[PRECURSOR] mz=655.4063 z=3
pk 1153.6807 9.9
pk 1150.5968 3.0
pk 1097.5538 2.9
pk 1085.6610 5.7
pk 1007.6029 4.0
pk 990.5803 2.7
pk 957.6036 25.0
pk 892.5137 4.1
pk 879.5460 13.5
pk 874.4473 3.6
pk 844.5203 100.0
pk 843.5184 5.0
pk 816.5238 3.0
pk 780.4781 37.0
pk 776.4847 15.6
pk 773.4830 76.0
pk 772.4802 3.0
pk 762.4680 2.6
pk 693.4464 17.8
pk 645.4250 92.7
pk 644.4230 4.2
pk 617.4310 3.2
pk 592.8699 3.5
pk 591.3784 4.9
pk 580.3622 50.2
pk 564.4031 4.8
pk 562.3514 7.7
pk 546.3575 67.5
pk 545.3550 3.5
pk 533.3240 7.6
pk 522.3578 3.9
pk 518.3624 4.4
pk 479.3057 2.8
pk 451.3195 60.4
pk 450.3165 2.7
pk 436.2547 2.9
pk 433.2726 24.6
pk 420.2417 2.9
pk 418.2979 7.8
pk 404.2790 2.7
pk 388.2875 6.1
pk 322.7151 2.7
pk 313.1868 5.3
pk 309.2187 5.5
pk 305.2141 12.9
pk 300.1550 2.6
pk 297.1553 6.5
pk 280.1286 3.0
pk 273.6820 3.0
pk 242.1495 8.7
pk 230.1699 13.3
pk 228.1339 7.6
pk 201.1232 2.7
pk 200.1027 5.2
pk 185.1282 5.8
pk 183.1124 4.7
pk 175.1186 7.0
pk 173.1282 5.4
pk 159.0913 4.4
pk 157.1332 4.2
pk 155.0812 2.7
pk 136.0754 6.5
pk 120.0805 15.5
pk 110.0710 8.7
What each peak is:
157.1332 internal AL-CO
173.1282 internal SL-CO
183.1124 internal SL-H2O
185.1282 internal AL
200.1027 internal QA
201.1232 internal SL
228.1339 internal VQ
242.1495 internal LQ
305.2141 whole tag
313.1868 internal QAL
433.2726 b1
451.3195 y1
518.3624 a2
546.3575 b2
562.3514 y2-H2O
580.3622 y2
617.4310 a3
645.4250 b3
693.4464 y3
762.4680 y4-H2O
773.4830 b4
780.4781 y4
816.5238 a5
844.5203 b5
879.5460 y5
957.6036 b6
990.5803 y6-NH3
1007.6029 y6
1085.6610 b7
ID: [TMTpro]-QLVQALQVSLEK[TMTpro]
Conf.: 99%
Mods: a TMTpro tag on the N-terminus and a TMTpro tag on K12
Molecular formula: C76[13C]14H156N18[15N]4O25
Cleavages seen: 11 of 11
Order not fixed by the main ion series: none

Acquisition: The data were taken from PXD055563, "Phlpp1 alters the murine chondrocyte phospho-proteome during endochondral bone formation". This one is from Mus musculus. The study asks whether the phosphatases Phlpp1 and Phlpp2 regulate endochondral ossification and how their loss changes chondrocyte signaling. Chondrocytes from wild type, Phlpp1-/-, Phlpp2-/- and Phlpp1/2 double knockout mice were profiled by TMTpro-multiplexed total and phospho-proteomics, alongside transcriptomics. Sample conditions: material: chondrocytes; extract: total protein (unenriched); fraction: 06. Enzyme used for proteolysis: trypsin. Which instrument? Orbitrap Fusion Lumos.